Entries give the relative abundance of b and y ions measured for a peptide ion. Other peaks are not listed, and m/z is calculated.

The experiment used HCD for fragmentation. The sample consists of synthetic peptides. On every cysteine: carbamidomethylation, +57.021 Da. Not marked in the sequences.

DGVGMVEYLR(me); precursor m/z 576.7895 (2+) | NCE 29
173.056 60 b2
189.135 40 y1
272.124 90 b3
302.219 20 y2
329.146 80 b4
347.200 10 y5++
460.186 40 b5
465.282 90 y3
490.765 10 y8++
594.325 280 y4
693.393 430 y5
824.433 170 y6
881.455 999 y7
980.523 10 y8

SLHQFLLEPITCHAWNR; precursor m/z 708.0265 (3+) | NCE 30
175.119 110 y1
201.123 60 b2
289.162 70 y2
338.182 450 b3
342.172 140 y5++
363.700 30 b6++
422.188 70 y6++
466.241 310 b4
472.711 260 y7++
475.241 170 y3
484.764 30 b8++
529.253 30 y8++
533.290 90 b9++
546.278 290 y4
577.780 999 y9++
613.309 250 b5
642.301 100 y10++
683.337 300 y5
698.843 150 y11++
726.393 280 b6
755.385 160 y12++
828.919 240 y13++
839.477 190 b7
843.368 320 y6
892.949 100 y14++
944.416 569 y7
961.478 70 y15++
968.520 390 b8
1154.552 619 y9
1283.595 120 y10
1396.679 30 y11

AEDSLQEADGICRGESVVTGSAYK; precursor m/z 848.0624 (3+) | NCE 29
147.113 155 y1
201.087 546 b2
310.176 258 y2
316.114 288 b3
381.213 62 y3
403.146 288 b4
468.245 51 y4
516.230 124 b5
525.267 155 y5
626.314 288 y6
627.328 144 y12++
644.289 93 b6
725.383 206 y7
763.885 72 y14++
773.331 62 b7
792.396 773 y15++
824.451 72 y8
844.368 31 b8
849.909 391 y16++
885.428 783 y17++
911.483 144 y9
949.949 999 y18++
1013.979 979 y19++
1070.521 319 y20++
1097.547 51 y11
1114.037 278 y21++
1171.550 330 y22++